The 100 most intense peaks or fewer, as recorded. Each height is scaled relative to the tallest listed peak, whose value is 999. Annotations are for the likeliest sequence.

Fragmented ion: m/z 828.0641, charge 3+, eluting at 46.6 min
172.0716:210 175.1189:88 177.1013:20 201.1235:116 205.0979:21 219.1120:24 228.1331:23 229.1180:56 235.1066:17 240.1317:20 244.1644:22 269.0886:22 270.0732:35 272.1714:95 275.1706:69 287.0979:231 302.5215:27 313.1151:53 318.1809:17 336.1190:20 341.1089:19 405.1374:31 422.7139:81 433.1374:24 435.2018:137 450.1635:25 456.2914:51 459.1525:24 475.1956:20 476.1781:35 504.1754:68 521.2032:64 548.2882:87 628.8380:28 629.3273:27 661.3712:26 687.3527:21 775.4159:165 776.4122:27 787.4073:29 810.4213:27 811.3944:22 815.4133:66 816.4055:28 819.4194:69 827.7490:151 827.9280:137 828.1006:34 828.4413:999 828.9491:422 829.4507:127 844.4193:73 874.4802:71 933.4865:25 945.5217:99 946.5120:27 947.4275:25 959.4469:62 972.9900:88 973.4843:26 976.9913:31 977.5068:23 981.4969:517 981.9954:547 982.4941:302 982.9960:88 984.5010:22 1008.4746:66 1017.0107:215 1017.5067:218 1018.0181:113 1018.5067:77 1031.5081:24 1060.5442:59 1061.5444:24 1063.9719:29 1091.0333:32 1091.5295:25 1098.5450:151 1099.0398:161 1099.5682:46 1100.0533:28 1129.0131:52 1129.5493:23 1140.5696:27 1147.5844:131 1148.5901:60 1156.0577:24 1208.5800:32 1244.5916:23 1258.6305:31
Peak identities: 172.0716 b2+, 201.1235 y2-NH3+, 228.1331 NL internal, 269.0886 b3-H2O+, 270.0732 b3-NH3+, 275.1706 y3+, 287.0979 b3+, 336.1190 GDY internal, 433.1374 b4-NH3+, 435.2018 y4+, 450.1635 b4+, 548.2882 y5+, 661.3712 y6+, 687.3527 PSRFQA internal, 775.4159 y7+, 776.4122 y7+ isotope, 874.4802 y8+, 945.5217 y9+, 959.4469 b18-NH3++, 1017.0107 y19++, 1017.5067 y19++ isotope, 1060.5442 y10+, 1061.5444 y10+ isotope, 1098.5450 y20++, 1099.0398 y20++ isotope, 1156.0577 y21++
Possible identities: {"NGDYSPSRFQAQADAVNLIC[+57.0215]GAK": 0.99}
Molecular formula: C105H164N32O36S
Share of listed intensity explained: 29%
Observed mass: 2481.170 Da

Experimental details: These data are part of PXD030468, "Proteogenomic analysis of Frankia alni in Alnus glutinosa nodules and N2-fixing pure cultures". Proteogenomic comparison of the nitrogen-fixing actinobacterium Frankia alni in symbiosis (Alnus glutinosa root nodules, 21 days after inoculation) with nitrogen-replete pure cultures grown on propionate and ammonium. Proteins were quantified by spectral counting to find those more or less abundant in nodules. Conditions of this sample: organism: Frankia alni; strain: ACN14a. Protease: trypsin. Measurements were performed with Q Exactive HF as the instrument.